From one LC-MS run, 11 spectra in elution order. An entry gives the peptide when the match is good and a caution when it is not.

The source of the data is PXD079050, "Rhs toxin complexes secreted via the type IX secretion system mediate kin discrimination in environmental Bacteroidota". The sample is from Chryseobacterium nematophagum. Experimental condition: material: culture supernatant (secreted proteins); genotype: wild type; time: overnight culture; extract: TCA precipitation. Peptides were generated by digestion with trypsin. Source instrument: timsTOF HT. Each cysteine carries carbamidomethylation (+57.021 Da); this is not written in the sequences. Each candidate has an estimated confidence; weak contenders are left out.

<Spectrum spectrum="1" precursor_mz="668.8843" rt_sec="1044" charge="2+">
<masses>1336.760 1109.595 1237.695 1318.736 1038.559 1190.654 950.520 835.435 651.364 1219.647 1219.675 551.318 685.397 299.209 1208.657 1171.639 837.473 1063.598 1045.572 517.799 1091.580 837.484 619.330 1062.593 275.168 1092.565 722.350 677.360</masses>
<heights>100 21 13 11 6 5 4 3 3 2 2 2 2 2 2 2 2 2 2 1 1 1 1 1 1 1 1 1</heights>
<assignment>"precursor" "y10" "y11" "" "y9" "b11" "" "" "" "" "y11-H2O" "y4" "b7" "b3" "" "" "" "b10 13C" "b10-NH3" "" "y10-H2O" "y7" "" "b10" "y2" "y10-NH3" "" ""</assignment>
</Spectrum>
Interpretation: VKASNGKTYIQK
Estimated probability: 0.99
Calculated mass: 1335.7510 Da | Intensity explained: 83% | Protein's organism: Chryseobacterium nematophagum

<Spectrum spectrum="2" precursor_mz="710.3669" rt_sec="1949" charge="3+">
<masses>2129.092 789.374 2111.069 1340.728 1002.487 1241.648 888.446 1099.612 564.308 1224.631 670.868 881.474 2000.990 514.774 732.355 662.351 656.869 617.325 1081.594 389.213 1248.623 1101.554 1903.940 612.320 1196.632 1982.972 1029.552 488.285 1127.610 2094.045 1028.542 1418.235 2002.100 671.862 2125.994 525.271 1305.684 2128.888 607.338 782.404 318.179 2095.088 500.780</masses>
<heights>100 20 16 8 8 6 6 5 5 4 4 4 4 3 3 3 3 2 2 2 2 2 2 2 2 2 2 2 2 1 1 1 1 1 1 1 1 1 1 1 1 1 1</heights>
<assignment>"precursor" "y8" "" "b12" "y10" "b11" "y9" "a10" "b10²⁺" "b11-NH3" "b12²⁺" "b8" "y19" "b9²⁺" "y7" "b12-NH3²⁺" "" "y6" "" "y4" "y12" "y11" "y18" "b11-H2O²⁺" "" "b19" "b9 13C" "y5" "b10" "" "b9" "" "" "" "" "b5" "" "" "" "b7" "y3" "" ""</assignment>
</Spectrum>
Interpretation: KPSPDKEVFVNVGDEVANGK
Estimated probability: 0.99
Calculated mass: 2128.0800 Da | Intensity explained: 85% | Protein's organism: Chryseobacterium nematophagum

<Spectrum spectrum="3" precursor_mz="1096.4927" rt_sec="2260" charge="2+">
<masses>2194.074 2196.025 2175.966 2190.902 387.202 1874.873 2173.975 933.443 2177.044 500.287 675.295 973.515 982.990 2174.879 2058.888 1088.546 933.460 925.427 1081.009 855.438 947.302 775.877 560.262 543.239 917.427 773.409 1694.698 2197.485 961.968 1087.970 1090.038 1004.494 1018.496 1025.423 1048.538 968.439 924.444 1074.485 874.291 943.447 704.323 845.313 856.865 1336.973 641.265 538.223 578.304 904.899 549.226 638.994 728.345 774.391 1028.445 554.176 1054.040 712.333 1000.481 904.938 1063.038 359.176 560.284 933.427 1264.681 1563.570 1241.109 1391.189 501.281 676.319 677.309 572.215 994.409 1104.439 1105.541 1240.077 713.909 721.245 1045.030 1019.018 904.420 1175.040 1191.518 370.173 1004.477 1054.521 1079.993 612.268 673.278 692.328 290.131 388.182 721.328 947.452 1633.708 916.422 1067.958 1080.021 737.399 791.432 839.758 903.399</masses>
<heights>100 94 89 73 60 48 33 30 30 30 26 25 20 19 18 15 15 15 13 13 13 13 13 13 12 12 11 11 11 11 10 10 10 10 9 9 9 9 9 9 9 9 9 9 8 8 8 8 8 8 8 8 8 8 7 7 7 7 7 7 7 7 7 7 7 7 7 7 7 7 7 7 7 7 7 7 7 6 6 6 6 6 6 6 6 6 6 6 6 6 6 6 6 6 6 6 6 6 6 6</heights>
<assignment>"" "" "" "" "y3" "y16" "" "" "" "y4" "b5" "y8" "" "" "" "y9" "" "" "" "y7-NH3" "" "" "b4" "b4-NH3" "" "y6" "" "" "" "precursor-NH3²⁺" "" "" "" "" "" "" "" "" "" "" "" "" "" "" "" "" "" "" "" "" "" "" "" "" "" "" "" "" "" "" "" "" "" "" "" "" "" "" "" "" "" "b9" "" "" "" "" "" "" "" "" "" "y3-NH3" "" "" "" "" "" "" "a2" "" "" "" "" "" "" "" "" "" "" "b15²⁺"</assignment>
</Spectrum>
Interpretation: MWNKDGNEEDTVCIIPDR
Estimated probability: 0.90
Calculated mass: 2190.9674 Da | Intensity explained: 21%

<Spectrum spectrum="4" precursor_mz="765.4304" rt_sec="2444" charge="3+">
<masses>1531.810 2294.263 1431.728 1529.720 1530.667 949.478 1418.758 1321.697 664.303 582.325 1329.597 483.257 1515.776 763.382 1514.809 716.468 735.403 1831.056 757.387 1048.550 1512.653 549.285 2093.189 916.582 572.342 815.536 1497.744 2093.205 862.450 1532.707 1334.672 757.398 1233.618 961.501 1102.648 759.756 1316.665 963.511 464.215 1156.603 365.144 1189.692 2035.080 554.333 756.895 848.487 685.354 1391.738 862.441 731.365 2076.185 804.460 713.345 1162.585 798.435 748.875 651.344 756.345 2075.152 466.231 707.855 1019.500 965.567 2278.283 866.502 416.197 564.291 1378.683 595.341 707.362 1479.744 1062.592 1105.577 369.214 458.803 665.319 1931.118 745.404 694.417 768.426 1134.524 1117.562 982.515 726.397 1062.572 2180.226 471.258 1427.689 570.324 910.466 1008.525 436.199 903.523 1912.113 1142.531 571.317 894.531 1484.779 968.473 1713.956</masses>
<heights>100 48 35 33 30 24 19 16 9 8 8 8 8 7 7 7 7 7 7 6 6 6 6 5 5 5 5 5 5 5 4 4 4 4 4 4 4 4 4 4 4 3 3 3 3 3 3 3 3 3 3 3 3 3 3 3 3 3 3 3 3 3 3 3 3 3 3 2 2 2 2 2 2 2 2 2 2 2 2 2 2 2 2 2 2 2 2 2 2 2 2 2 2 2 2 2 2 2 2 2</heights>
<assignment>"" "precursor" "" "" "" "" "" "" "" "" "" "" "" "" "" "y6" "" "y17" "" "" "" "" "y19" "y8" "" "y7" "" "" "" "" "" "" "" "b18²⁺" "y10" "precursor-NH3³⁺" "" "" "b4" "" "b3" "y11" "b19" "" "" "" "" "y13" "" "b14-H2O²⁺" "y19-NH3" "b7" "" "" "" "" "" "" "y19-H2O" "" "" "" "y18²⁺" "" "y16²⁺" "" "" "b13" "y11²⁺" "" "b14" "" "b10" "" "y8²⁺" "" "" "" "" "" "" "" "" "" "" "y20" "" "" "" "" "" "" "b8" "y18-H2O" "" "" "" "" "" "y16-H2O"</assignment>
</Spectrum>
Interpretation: NSYVVKIVSDSGETVNTKILK
Estimated probability: 0.99
Calculated mass: 2293.2529 Da | Intensity explained: 23%

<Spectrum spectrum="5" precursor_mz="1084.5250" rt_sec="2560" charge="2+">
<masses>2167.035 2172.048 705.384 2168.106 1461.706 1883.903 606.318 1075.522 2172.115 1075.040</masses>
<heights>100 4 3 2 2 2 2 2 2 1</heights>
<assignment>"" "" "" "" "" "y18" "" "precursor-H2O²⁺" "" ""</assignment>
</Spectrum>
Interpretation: HFPSPALYLGSNYTDAESAK
Estimated probability: 0.60

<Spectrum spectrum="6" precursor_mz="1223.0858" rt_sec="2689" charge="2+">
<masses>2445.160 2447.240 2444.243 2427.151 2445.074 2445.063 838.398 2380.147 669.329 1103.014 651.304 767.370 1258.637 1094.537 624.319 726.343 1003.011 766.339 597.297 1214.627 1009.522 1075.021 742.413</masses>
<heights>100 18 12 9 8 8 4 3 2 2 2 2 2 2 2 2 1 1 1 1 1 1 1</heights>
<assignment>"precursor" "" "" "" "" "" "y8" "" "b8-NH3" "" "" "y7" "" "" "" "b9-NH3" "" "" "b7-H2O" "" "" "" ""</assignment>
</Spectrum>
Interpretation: QLGGSATAGLESSM(ox)STLAGSFDSVR
Estimated probability: 0.60

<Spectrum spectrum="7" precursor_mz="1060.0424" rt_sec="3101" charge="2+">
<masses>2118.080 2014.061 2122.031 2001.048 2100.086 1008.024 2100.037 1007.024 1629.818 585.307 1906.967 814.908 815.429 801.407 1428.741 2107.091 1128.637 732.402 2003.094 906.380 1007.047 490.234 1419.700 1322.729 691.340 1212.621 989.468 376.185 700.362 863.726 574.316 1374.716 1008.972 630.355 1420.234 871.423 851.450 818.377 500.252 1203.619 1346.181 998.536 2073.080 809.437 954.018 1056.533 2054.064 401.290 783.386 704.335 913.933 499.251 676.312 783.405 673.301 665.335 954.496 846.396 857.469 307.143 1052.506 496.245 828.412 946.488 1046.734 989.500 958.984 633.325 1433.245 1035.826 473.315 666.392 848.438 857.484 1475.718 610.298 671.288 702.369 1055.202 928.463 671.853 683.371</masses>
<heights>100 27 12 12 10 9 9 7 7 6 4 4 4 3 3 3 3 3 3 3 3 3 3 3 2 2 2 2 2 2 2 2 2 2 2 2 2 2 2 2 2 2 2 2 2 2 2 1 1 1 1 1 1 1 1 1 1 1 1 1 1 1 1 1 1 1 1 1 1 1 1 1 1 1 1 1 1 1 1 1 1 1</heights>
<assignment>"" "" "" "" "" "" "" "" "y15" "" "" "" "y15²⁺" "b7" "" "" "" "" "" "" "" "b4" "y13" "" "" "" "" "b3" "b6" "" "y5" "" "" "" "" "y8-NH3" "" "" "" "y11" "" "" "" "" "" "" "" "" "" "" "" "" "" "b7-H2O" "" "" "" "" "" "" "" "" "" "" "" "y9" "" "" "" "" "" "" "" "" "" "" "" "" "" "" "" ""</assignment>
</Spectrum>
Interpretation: LDFNPITDTLTNEAGEQIK
Estimated probability: 0.90
Calculated mass: 2118.0481 Da | Intensity explained: 10%

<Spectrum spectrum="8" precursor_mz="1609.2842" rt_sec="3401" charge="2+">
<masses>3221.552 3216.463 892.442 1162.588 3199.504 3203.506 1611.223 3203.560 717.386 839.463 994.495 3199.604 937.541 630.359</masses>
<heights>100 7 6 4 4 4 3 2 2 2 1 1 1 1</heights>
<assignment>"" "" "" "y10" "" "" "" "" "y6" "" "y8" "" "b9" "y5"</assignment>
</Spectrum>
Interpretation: VQNALGQIINGYYDSGTNFPANYSIDVQR
Estimated probability: 0.60

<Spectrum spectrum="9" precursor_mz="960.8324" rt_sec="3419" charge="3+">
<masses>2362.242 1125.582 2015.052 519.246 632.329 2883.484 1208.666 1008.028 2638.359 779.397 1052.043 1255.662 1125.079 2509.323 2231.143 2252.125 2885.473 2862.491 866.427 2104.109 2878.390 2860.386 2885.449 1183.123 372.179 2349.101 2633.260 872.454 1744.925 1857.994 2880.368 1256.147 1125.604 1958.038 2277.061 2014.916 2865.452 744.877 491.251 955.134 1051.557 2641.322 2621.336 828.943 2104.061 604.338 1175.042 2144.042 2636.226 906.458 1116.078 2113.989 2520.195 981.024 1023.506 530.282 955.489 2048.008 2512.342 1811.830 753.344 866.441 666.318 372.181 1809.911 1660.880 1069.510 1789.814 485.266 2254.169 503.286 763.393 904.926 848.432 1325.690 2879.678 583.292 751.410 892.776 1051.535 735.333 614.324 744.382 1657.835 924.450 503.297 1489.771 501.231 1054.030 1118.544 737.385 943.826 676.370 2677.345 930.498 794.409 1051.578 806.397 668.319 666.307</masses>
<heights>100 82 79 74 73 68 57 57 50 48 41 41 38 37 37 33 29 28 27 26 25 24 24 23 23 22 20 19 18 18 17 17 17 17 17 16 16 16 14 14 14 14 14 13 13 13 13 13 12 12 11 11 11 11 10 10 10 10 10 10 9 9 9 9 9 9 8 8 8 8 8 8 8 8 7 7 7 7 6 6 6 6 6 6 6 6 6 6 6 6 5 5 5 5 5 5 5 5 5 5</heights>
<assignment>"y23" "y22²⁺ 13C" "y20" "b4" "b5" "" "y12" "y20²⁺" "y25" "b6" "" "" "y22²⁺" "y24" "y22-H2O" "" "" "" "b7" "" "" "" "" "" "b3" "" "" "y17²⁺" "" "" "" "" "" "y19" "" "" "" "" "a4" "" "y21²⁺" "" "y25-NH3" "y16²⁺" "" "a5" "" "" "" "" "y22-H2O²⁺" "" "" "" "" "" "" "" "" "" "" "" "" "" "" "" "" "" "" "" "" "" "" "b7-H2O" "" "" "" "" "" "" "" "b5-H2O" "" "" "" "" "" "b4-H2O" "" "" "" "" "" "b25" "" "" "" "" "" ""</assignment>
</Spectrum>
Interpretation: LEEFIFSGTISGIYDPNGKAPVNINGK
Estimated probability: 0.90
Calculated mass: 2879.4705 Da | Intensity explained: 48%

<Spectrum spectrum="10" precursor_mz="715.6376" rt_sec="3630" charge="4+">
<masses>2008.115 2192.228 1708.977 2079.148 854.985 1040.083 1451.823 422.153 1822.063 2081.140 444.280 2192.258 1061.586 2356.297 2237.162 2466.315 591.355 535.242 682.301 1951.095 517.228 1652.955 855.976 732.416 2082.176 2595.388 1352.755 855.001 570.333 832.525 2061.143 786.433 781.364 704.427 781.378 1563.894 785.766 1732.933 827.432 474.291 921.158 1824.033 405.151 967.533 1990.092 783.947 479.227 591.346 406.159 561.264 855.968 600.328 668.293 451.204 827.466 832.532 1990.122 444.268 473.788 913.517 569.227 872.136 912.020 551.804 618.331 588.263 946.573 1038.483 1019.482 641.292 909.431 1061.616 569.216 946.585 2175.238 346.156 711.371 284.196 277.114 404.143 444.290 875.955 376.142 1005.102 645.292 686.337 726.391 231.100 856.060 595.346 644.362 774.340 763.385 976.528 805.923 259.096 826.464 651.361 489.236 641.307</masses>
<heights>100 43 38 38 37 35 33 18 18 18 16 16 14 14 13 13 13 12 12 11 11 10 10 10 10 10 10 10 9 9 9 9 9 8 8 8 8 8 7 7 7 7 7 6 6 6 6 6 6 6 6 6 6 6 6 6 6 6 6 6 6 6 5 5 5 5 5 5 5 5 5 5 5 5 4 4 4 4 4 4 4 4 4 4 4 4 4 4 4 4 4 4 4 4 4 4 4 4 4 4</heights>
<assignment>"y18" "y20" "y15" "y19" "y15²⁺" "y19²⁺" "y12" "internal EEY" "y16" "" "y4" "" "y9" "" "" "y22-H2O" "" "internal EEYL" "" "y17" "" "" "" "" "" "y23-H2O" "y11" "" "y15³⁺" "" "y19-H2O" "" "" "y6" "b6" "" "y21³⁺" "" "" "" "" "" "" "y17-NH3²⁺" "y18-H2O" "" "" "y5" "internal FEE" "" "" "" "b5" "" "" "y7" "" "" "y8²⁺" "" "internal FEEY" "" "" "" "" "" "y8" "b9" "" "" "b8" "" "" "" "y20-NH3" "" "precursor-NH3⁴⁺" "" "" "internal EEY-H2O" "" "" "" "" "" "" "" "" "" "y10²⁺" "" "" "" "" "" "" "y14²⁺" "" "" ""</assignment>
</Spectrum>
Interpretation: VFEEYLAGELGSLVYKDNKIFPSIK
Estimated probability: 0.99
Calculated mass: 2858.5106 Da | Intensity explained: 58%

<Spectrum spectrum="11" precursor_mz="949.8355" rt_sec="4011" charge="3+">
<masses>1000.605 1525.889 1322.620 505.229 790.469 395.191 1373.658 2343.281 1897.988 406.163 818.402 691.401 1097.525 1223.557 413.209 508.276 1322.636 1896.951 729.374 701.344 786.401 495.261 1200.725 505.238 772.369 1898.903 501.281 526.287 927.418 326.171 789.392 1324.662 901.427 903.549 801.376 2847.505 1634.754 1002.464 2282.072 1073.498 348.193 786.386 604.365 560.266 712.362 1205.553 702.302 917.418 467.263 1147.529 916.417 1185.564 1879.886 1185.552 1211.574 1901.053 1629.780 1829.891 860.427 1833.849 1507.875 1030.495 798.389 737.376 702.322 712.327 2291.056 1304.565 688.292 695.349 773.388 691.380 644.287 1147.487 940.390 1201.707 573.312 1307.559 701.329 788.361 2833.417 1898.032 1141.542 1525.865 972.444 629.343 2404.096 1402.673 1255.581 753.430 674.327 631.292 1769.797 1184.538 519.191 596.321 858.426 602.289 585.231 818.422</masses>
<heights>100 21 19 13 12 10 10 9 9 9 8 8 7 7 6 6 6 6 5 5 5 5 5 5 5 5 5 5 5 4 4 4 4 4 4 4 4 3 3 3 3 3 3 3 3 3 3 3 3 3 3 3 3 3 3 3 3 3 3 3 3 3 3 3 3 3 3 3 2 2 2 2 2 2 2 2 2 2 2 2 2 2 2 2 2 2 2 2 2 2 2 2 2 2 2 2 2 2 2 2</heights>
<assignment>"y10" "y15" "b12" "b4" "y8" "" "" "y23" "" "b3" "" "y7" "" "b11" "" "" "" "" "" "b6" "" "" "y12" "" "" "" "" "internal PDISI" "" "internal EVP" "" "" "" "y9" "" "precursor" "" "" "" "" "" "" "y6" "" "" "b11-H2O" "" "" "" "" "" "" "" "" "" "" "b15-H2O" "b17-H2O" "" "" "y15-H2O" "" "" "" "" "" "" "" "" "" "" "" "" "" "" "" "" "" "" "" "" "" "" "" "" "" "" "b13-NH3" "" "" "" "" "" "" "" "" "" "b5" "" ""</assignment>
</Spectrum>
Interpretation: FEEVPVSNYTGVPDISIPIVSLSSGLK
Estimated probability: 0.90
Calculated mass: 2846.4953 Da | Intensity explained: 47% | Protein's organism: Chryseobacterium nematophagum
Probably co-isolated: SLFFFASGINTTSYDAR (2+, m/z 948.96): 348.193 is b3; 495.261 is b4; 712.327 is y6; 927.418 is y8; 1097.525 is y10